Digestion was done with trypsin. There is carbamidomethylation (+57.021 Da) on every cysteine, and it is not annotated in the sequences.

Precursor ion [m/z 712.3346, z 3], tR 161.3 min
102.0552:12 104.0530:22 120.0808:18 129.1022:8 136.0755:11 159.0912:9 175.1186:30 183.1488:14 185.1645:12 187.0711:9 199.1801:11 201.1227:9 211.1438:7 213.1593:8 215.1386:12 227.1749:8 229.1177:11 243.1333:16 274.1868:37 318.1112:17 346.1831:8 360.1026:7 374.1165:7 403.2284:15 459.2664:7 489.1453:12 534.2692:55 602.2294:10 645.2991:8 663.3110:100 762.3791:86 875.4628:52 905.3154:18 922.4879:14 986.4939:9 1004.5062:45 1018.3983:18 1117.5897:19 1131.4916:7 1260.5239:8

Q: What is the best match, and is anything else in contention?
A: ADMVDDEELLELVEMEVR (99%)

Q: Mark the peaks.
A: {"175.1186": "y1", "274.1868": "y2", "403.2284": "y3", "534.2692": "y4", "663.3110": "y5", "762.3791": "y6", "875.4628": "y7", "1004.5062": "y8", "1117.5897": "y9", "187.0711": "b2", "318.1112": "b3", "905.3154": "b8", "1018.3983": "b9", "1131.4916": "b10", "1260.5239": "b11", "645.2991": "y5-H2O", "986.4939": "y8-H2O", "185.1645": "LV-CO internal", "199.1801": "LL-CO internal", "201.1227": "VE-CO internal", "213.1593": "LV internal", "215.1386": "EL-CO internal", "227.1749": "LL internal", "229.1177": "VE internal", "243.1333": "EL internal", "360.1026": "DDE internal", "374.1165": "DEE internal", "489.1453": "DDEE internal", "102.0552": "Imm-E", "104.0530": "Imm-M"}

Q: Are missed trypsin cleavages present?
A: No.

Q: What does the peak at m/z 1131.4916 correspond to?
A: That's b10 at m/z 1131.4916, in other words the first 10 residues (ADMVDDEELL), charge 1+.